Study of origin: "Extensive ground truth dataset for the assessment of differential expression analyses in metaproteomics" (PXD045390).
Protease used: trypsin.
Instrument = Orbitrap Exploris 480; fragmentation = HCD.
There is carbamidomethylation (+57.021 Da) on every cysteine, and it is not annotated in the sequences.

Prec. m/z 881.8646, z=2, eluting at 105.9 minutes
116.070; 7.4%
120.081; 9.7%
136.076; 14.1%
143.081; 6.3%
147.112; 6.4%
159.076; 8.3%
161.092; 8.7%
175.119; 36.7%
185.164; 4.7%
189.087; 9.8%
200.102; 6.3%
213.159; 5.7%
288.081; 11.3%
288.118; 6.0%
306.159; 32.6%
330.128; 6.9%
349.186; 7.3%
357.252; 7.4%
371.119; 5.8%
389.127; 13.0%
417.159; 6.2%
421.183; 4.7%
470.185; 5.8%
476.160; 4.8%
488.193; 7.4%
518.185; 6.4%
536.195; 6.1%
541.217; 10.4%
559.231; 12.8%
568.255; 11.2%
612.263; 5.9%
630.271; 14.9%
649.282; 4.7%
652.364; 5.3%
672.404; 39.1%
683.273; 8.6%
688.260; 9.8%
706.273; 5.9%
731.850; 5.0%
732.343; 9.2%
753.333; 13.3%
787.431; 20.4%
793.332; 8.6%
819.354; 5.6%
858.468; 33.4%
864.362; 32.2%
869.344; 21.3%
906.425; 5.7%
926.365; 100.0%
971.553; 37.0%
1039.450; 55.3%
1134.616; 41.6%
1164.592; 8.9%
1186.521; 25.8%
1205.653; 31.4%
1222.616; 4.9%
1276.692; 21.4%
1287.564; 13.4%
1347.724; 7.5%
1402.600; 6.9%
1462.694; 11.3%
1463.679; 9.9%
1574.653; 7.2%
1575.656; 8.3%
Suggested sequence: STN[+0.9840]GDTFLGGEDFDMR (prob. 0.98)
Bond coverage: 12 of 15
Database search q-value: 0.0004
Precursor neutral mass: 1761.715 Da
Interpreted peaks: [(926.365, "y8"), (1039.450, "y9"), (175.119, "y1"), (306.159, "y2"), (1186.521, "y10"), (869.344, "y7"), (1287.564, "y11"), (389.127, "int TN[+0.9840]GD"), (288.081, "int N[+0.9840]GD"), (568.255, "y4"), (189.087, "b2"), (120.081, "immonium F"), (161.092, "a2"), (683.273, "y5"), (1575.656, "y14 13C"), (1574.653, "y14"), (1402.600, "y12"), (706.273, "b7-H2O"), (819.354, "b8-H2O"), (476.160, "b5"), (421.183, "y3")]